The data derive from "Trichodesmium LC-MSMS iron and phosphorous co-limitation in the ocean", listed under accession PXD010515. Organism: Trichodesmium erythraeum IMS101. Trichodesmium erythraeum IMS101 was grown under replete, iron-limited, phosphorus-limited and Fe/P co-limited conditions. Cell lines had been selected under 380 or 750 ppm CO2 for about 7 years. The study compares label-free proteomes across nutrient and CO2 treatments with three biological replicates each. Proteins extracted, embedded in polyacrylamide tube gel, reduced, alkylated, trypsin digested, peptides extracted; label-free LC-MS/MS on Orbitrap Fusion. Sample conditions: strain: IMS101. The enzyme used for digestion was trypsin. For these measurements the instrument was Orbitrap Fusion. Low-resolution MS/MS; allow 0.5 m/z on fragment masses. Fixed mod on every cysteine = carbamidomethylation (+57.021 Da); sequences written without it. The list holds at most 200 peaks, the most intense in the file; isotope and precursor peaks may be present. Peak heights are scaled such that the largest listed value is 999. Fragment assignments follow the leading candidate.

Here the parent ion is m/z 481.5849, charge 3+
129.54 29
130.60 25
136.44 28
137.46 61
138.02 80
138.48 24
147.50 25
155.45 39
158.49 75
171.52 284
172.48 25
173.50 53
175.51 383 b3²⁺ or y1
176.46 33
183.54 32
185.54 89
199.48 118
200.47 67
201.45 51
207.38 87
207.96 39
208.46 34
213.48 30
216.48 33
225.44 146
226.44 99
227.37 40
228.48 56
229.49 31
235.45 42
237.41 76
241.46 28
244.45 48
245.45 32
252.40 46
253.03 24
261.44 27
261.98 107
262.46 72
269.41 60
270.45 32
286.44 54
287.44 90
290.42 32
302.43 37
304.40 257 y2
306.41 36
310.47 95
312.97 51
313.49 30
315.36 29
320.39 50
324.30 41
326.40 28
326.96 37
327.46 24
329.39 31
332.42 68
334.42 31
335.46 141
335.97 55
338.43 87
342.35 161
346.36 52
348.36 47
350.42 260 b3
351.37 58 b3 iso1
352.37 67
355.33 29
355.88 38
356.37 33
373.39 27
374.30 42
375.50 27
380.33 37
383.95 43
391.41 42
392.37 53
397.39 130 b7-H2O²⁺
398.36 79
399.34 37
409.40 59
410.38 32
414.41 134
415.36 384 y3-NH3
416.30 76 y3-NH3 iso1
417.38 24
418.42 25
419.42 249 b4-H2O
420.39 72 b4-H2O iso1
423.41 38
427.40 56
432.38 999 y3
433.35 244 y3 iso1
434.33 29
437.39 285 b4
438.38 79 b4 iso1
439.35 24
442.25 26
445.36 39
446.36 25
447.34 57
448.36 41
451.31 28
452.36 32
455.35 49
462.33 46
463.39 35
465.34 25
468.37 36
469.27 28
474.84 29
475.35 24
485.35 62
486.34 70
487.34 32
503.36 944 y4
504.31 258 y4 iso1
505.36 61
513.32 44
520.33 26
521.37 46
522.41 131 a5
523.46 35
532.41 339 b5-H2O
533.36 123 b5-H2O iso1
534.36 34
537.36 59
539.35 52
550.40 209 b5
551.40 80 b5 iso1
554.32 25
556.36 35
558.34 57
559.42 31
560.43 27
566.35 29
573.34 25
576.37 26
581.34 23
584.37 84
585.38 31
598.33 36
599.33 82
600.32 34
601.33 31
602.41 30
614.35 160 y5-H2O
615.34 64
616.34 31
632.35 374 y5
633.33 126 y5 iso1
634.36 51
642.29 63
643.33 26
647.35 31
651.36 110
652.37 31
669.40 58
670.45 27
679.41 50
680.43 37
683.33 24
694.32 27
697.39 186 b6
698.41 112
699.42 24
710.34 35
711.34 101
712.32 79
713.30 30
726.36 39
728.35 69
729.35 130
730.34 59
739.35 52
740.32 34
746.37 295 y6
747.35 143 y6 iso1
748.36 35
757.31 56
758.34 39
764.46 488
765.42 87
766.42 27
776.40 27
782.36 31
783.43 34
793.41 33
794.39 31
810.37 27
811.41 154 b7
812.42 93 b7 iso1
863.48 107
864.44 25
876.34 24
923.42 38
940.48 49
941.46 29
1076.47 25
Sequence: LVHSLFNEAQER
Assignment confidence: 99%
Modifications: none; Formula: C63H99N19O20; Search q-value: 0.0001; Protein: Large ribosomal subunit protein bL17 (rplQ, Q110D2); Organism: Trichodesmium erythraeum